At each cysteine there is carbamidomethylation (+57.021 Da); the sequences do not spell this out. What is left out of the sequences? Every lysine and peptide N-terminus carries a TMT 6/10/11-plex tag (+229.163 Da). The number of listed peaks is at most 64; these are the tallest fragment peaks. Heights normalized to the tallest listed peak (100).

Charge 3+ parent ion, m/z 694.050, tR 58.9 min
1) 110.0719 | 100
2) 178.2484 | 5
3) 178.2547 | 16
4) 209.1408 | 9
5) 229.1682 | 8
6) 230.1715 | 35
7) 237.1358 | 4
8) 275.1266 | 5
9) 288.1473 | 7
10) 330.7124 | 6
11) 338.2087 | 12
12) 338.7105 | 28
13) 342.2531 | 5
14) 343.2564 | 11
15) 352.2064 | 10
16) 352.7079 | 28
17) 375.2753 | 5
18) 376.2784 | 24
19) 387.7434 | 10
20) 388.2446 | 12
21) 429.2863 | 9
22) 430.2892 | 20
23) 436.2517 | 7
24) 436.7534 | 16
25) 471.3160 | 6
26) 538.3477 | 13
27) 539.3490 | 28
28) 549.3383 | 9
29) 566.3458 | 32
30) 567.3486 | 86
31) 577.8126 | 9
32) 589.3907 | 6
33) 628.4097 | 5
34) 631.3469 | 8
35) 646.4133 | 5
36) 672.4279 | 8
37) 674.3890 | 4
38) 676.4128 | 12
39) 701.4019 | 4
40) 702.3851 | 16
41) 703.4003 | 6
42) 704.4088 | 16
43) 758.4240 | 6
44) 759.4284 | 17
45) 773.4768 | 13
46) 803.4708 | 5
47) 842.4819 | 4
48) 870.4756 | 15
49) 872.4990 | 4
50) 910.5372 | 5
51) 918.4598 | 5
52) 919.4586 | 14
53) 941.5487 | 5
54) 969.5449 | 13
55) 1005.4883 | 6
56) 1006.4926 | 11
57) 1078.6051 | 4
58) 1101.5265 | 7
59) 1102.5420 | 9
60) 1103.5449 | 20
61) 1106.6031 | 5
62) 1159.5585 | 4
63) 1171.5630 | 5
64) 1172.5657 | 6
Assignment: AGLCAPAVHHTM[Oxidation]GGVK
Match confidence: 0.60
Close rivals: AGLCAPAVHH[Oxidation]TMGGVK - 0.25
The doubt is over which residue is modified.
From protein: Urocanate reductase (Dhaf_4309, B8FUP4)
Protein positions: 412-427
Organism: Desulfitobacterium hafniense
Neutral mass: 2079.128 Da
Ions assigned, assuming the first:
110.0719 Imm-H
230.1715 whole tag
376.2784 y1
471.3160 b3
589.3907 y4
631.3469 b4
672.4279 y5-CH4SO
674.3890 a5
702.3851 b5
773.4768 y6-CH4SO
842.4819 a7
870.4756 b7
910.5372 y7-CH4SO
941.5487 a8
969.5449 b8
1078.6051 a9
1106.6031 b9

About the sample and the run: Source organism: Desulfitobacterium hafniense DCB-2. The sample: strain: DCB-2; material: cells; extract: OFF-Gel peptide fraction; fraction: 12. The protease here was trypsin. For these measurements the instrument was Orbitrap Fusion Lumos and fragmentation was done by HCD.